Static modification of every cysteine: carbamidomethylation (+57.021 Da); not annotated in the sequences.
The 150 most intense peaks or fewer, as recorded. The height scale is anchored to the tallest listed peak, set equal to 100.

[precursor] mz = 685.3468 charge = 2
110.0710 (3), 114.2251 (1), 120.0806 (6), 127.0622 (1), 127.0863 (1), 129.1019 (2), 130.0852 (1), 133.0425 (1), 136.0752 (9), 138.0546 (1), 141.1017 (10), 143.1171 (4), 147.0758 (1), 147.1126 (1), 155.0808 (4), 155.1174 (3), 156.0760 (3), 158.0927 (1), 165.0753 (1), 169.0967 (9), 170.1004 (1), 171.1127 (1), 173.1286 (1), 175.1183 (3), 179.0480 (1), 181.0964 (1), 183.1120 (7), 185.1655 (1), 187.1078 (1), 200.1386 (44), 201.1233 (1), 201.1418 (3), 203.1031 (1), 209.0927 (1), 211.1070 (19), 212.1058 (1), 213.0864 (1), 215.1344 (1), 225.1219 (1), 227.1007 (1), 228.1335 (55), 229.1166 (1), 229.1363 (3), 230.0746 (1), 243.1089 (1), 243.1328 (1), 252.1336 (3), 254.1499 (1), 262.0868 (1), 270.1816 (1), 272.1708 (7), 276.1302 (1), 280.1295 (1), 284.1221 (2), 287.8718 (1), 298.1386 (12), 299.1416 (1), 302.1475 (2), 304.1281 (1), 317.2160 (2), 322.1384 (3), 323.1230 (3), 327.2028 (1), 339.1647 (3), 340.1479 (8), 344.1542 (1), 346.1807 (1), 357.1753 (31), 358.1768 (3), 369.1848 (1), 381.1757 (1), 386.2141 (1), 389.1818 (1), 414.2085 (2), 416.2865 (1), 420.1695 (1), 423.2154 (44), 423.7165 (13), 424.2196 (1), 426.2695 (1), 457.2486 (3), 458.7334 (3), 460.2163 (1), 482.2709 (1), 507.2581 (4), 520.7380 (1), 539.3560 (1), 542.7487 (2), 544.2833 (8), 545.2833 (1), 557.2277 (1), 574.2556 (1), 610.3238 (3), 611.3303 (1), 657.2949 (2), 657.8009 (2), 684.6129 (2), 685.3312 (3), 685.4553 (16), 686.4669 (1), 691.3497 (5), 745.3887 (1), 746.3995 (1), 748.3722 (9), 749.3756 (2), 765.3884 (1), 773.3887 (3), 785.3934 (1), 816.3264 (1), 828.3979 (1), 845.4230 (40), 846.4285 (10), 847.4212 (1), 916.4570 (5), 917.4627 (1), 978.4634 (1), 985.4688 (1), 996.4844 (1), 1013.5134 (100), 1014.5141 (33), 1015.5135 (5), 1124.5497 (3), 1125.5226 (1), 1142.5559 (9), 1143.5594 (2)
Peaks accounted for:
ion	m/z
F immonium	120.0806
internal PG-CO	127.0863
internal PA-CO	141.1017
internal PG	155.0808
y1-NH3	158.0927
internal PA	169.0967
internal PA iso1	170.1004
y1	175.1183
a2	200.1386
a2 iso1	201.1418
internal EP-H2O	209.0927
b2-NH3	211.1070
internal LE-H2O	225.1219
internal EP	227.1007
b2	228.1335
b2 iso1	229.1363
internal LE	243.1328
y2	272.1708
internal EPA-H2O	280.1295
internal EPA	298.1386
internal EPA iso1	299.1416
internal PGF	302.1475
b3-H2O	339.1647
b3-NH3	340.1479
y6++	346.1807
b3	357.1753
b3 iso1	358.1768
y3-NH3	369.1848
y3	386.2141
internal PGFS	389.1818
y8-H2O++	414.2085
y8++	423.2154
y8++ iso1	423.7165
y8++ iso2	424.2196
y4	457.2486
y9++	458.7334
internal PGFSA	460.2163
y10++	507.2581
y5	544.2833
y5 iso1	545.2833
internal PGFSAN	574.2556
y6	691.3497
y7	748.3722
y7 iso1	749.3756
y8-NH3	828.3979
y8	845.4230
y8 iso1	846.4285
y9	916.4570
y9 iso1	917.4627
y10-NH3	996.4844
y10	1013.5134
y10 iso1	1014.5141
y10 iso2	1015.5135
y11-H2O	1124.5497
y11-NH3	1125.5226
y11	1142.5559
y11 iso1	1143.5594
Proposed sequence: NLEPAPGFSANPR [99%]
PTMs: none
Elemental formula: C60H92N18O19
Theoretical neutral mass: 1368.6786 Da
Mass error: +0.3 ppm
Intensity explained: 82%
Bond coverage: 11 of 12
Organism: Homo sapiens
Residues the ladder does not order: N1-L2

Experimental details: The origin of the sample is Homo sapiens. Recorded for this sample: material: urine; clinical group: healthy; extract: protein fraction (ultrafiltration retentate, digested); fraction: fraction 3-5; method: LC-MS/MS, Q Exactive. Frag. method: HCD.